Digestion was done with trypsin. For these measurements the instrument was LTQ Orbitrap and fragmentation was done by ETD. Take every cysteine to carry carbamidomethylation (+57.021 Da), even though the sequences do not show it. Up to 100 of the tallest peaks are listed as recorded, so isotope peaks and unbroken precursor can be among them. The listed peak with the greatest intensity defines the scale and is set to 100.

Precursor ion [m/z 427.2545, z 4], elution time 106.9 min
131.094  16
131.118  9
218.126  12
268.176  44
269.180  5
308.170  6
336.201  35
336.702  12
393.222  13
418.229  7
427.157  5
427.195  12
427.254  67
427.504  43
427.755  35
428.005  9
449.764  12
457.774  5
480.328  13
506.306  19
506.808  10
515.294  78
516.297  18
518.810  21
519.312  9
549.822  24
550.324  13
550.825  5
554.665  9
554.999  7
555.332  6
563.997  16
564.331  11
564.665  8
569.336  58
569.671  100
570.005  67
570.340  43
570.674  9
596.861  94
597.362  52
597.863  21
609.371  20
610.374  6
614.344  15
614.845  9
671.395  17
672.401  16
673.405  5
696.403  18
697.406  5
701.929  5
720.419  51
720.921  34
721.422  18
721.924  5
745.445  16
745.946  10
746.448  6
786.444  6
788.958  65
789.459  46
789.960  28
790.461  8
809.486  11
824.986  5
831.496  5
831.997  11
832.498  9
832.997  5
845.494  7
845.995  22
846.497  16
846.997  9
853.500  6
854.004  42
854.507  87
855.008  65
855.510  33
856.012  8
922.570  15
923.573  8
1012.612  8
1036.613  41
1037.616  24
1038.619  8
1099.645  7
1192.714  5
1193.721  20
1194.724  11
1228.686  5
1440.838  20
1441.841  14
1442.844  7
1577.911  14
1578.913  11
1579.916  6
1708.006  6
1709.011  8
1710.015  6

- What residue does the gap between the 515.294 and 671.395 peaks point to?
  The match is arginine (R): gap 156.101, residue mass 156.101.

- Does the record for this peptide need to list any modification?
  No, nothing to report.

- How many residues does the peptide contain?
  15 amino acid residues.

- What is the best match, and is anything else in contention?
  LHLVESLLNRIPSSK
Probability: 99%
Runners-up: nothing close

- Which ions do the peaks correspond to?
  z1	131.094
c1	131.118
z2	218.126
c2	268.176
c2 iso1	269.180
z6^2+	336.201
z6^2+ iso1	336.702
z7^2+	393.222
y4	418.229
prec^4+	427.254
prec^4+ iso1	427.504
prec^4+ iso2	427.755
prec^4+ iso3	428.005
z8^2+	449.764
c4	480.328
z9^2+	506.306
z9^2+ iso1	506.808
z5	515.294
z5 iso1	516.297
c9^2+	518.810
c9^2+ iso1	519.312
prec^3+	569.336
prec^3+ iso1	569.671
prec^3+ iso2	570.005
prec^3+ iso3	570.340
c10^2+	596.861
c10^2+ iso1	597.362
c10^2+ iso2	597.863
c5	609.371
c5 iso1	610.374
z11^2+	614.344
z11^2+ iso1	614.845
z6	671.395
z6+H	672.401
z6+H iso1	673.405
c6	696.403
c6 iso1	697.406
c12^2+	701.929
z13^2+	720.419
z13^2+ iso1	720.921
z13^2+ iso2	721.422
z13^2+ iso3	721.924
c13^2+	745.445
c13^2+ iso1	745.946
c13^2+ iso2	746.448
z7+H	786.444
c14^2+	788.958
c14^2+ iso1	789.459
c14^2+ iso2	789.960
c14^2+ iso3	790.461
c7	809.486
prec^2+	853.500
c8	922.570
c8 iso1	923.573
z9+H	1012.612
c9	1036.613
c9 iso1	1037.616
c9 iso2	1038.619
z10+H	1099.645
c10	1192.714
z11+H	1228.686
z13+H	1440.838
z13+H iso1	1441.841
z13+H iso2	1442.844

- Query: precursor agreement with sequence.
  theoretical_mz=427.2544; error=+0.1 ppm.

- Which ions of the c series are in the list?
  c1, c2, c4, c5, c6, c7, c8, c9, c10, c12, c13 and c14.

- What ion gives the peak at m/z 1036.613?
  Ion: c9. m/z: 1036.613. Corresponds to the first 9 residues (LHLVESLLN), charge 1+.

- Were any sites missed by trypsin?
  1 missed, following R10.